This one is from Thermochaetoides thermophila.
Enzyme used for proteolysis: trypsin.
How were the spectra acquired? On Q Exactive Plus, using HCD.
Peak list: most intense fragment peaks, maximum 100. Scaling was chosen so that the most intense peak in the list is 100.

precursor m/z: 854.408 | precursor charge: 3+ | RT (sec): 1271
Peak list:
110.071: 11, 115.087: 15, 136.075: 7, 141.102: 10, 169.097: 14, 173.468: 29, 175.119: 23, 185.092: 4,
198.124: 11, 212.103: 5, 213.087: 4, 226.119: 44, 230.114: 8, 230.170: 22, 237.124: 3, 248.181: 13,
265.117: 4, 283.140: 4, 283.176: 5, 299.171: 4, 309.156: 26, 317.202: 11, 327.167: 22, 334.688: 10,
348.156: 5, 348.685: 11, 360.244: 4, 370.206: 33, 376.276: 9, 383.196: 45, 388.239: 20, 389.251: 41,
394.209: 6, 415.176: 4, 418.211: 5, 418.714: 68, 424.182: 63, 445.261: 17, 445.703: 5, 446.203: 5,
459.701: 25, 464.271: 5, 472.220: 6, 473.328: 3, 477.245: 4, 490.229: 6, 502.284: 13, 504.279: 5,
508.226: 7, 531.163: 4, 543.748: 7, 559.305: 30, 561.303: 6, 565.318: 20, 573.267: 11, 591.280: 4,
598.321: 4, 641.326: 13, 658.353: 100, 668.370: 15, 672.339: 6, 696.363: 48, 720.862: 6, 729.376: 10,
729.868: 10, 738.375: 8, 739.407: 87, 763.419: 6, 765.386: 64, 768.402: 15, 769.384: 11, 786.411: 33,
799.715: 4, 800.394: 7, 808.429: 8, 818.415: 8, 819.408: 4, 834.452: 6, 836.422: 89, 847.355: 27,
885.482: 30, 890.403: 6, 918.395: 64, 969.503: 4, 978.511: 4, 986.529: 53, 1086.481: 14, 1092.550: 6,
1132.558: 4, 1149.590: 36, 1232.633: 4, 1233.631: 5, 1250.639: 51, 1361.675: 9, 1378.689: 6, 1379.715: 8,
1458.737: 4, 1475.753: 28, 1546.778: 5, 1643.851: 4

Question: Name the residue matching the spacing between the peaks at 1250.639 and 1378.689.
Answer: It works out to 128.050, which fits glutamine (Q) (residue mass 128.059).

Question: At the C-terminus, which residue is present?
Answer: Arginine, i.e. R.

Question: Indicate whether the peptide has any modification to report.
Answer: Yes: a TMT 6/10/11-plex tag on the N-terminus and trioxidation on C7.

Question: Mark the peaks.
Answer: imm. H at 110.071, imm. Y at 136.075, AP-28 internal at 141.102, AP internal at 169.097, y1 at 175.119, PQ-28 internal at 198.124, QT-18 internal at 212.103, PQ internal at 226.119, QT internal at 230.114, whole tag at 230.170, TY-28 internal at 237.124, TY internal at 265.117, QPG internal at 283.140, PQT-18 internal at 309.156, b1 at 317.202, PQT internal at 327.167, b6^2 at 348.685, a2 at 360.244, b2 at 388.239, y3 at 389.251, PAPQ internal at 394.209, b7-18^2 at 415.176, b7^2 at 424.182, b3 at 445.261, b8^2 at 459.701, PQTY internal at 490.229, b4 at 502.284, y4 at 504.279, b9^2 at 508.226, b10^2 at 543.748, b5 at 559.305, y5 at 561.303, PQTYT internal at 591.280, y6-17 at 641.326, y6 at 658.353, a6 at 668.370, b6 at 696.363, y13-18^2 at 729.376, y13-17^2 at 729.868, y13^2 at 738.375, y14-17^2 at 765.386, y7-18 at 768.402, y7-17 at 769.384, y7 at 786.411, b7 at 847.355, y8 at 885.482, a8 at 890.403, b8 at 918.395, y9-17 at 969.503, y9 at 986.529, b10 at 1086.481, y10-17 at 1132.558, y10 at 1149.590, y11-18 at 1232.633, y11-18 13C at 1233.631, y11 at 1250.639, y12-17 at 1361.675, y12 at 1378.689, y13-17 at 1458.737, y13 at 1475.753, y14 at 1546.778, y15 at 1643.851

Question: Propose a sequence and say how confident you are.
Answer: [+229.1629]-SAGGGHC[+47.9847]APAPQTYTVQPGDTLR, probability 90%

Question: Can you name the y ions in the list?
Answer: y1, y3, y4, y5, y6, y7, y8, y9, y10, y11, y12, y13, y14 and y15.